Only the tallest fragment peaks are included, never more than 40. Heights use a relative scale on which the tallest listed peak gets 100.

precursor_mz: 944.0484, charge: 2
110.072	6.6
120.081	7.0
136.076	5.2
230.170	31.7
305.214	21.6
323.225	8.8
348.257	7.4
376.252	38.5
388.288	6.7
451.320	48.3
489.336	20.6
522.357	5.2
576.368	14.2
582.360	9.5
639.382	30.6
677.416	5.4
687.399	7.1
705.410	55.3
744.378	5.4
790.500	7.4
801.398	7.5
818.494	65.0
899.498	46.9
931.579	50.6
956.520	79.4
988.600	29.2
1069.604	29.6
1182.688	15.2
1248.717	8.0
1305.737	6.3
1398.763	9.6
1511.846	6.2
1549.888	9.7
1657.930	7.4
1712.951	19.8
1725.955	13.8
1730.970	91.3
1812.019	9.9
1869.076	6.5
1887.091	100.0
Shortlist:
1) (tmtpro)-ALSELLGPYGMK(tmtpro): 99%
PTMs: a TMTpro tag on the N-terminus and a TMTpro tag on K12
Molecular formula: C74[13C]14H145N15[15N]4O23S
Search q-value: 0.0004
Protein: Nck-associated protein 1 (NCKAP1, A0A9F5IF59)
Organism: Python bivittatus
Fragment annotation:
110.072	6.6 (unassigned)
120.081	7.0 (unassigned)
136.076	5.2 (imm. Y)
230.170	31.7 (unassigned)
305.214	21.6 (intact tag)
323.225	8.8 (unassigned)
348.257	7.4 (a1)
376.252	38.5 (b1)
388.288	6.7 (unassigned)
451.320	48.3 (y1)
489.336	20.6 (b2)
522.357	5.2 (unassigned)
576.368	14.2 (b3)
582.360	9.5 (y2)
639.382	30.6 (y3)
677.416	5.4 (a4)
687.399	7.1 (b4-H2O)
705.410	55.3 (b4)
744.378	5.4 (unassigned)
790.500	7.4 (a5)
801.398	7.5 (unassigned)
818.494	65.0 (b5)
899.498	46.9 (y5)
931.579	50.6 (b6)
956.520	79.4 (y6)
988.600	29.2 (b7)
1069.604	29.6 (y7)
1182.688	15.2 (y8)
1248.717	8.0 (b9)
1305.737	6.3 (b10)
1398.763	9.6 (y10)
1511.846	6.2 (y11)
1549.888	9.7 (unassigned)
1657.930	7.4 (unassigned)
1712.951	19.8 (unassigned)
1725.955	13.8 (unassigned)
1730.970	91.3 (unassigned)
1812.019	9.9 (unassigned)
1869.076	6.5 (unassigned)
1887.091	100.0 (prec)

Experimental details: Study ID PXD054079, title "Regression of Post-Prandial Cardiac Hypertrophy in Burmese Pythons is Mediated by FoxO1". The sample was sourced from Python bivittatus. Recorded for this sample: material: heart ventricle tissue; mixed: pooled feeding timepoints (TMT multiplex). Digestion: trypsin. The data come from Q Exactive HF-X. Fragment peaks have been charge-reduced to 1+ wherever their charge could be determined.